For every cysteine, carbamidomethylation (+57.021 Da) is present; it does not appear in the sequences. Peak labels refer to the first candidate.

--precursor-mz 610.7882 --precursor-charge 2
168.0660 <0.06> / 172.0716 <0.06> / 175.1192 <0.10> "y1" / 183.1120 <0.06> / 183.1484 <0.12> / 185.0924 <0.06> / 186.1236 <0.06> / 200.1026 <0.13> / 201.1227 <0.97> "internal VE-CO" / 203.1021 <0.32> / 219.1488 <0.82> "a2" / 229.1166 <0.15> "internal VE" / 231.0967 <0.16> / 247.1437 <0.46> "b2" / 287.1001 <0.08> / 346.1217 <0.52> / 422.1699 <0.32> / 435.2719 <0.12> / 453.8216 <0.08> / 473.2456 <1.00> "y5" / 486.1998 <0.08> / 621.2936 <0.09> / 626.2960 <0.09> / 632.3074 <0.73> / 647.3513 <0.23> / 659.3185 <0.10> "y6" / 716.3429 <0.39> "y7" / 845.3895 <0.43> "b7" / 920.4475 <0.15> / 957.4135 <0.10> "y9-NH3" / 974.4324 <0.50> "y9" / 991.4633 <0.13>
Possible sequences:
1. FVEEGWPGSGR, high
Modified residues: none
Elemental formula: C55H77N15O17
Calculated monoisotopic mass: 1219.5622 Da
Bond coverage: 6 of 10
Observed mass: 1219.562 Da
Order taken from the database: F1-V2, G8-G10
Looks chimeric with: TEDMLPICDK, charge 2, m/z 611.28; its peaks: b2 231.0967, b3 346.1217, y3 422.1699, y5 632.3074, y8 991.4633

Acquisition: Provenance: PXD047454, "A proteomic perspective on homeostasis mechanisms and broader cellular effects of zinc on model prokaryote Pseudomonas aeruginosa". Taxon: Pseudomonas aeruginosa PAO1. Recorded for this sample: material: cells; medium: M9 minimal medium; time: 16 h (mid-log phase). Digestion enzyme: trypsin. Acquisition was done on Q Exactive.